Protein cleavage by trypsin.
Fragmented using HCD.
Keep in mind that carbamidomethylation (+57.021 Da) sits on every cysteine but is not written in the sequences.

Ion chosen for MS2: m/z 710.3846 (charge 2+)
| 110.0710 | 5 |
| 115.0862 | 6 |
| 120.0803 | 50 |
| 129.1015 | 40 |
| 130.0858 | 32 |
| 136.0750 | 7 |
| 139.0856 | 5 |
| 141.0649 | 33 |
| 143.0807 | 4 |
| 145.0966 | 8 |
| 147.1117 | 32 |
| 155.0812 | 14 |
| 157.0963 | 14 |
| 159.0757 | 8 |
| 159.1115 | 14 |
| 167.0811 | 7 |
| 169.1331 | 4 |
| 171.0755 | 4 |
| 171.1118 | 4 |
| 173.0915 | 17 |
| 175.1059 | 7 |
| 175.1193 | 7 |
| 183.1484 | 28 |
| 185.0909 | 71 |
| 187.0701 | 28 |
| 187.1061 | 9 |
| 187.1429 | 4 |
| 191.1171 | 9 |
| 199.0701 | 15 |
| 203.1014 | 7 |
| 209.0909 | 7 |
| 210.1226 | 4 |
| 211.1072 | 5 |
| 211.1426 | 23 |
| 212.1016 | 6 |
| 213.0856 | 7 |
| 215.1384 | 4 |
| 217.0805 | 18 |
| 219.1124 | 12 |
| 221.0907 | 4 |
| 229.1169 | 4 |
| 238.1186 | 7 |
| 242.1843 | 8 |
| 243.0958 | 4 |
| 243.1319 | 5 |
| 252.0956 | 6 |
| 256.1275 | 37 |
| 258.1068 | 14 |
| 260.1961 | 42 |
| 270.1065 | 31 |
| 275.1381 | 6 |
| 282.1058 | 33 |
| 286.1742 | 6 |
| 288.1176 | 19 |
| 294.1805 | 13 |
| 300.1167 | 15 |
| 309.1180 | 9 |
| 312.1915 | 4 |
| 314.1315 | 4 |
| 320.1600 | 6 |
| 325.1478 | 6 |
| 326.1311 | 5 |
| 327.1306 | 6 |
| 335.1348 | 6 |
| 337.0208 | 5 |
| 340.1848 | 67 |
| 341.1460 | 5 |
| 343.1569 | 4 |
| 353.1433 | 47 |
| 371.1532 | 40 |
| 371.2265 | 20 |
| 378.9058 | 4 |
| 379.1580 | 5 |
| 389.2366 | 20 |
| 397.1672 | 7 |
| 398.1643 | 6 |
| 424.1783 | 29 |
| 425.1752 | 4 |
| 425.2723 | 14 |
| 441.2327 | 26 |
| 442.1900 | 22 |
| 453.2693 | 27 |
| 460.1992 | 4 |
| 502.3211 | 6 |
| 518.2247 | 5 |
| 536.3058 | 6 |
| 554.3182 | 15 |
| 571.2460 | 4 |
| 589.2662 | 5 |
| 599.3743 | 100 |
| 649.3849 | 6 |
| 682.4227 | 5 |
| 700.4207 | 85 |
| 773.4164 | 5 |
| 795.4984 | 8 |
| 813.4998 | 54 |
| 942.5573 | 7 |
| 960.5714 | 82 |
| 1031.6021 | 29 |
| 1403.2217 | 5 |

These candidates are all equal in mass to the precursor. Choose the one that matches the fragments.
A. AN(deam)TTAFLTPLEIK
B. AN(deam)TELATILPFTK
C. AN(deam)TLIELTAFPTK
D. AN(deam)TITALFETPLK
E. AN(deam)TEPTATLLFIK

Answer: A (AN(deam)TTAFLTPLEIK). How many b and y ions does each candidate match? 12 for A, 4 for B, 4 for C, 4 for D and 5 for E.

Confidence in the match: secure, 99%
Ions assigned:
- F immonium, 120.0803
- y1-H2O, 129.1015
- y1-NH3, 130.0858
- internal TA-CO, 145.0966
- y1, 147.1117
- internal TA-H2O, 155.0812
- a2, 159.0757
- internal TA, 173.0915
- internal TT-CO, 175.1059
- internal PL-CO, 183.1484
- internal TT-H2O, 185.0909
- b2, 187.0701
- internal LT-CO, 187.1429
- internal AF-CO, 191.1171
- internal N(deam)T-H2O, 199.0701
- internal TT, 203.1014
- internal PL, 211.1426
- internal LT, 215.1384
- internal N(deam)T, 217.0805
- internal AF, 219.1124
- y2-H2O, 242.1843
- internal LE, 243.1319
- y2, 260.1961
- b3-H2O, 270.1065
- b3, 288.1176
- internal LTP-H2O, 294.1805
- internal LTP, 312.1915
- internal TAF, 320.1600
- internal PLE, 340.1848
- b4-H2O, 371.1532
- y3-H2O, 371.2265
- y3, 389.2366
- internal LTPL, 425.2723
- internal TPLE, 441.2327
- b5-H2O, 442.1900
- internal PLEI, 453.2693
- b5, 460.1992
- y4, 502.3211
- y5, 599.3743
- y6, 700.4207
- y7-H2O, 795.4984
- y7, 813.4998
- y8-H2O, 942.5573
- y8, 960.5714
- y9, 1031.6021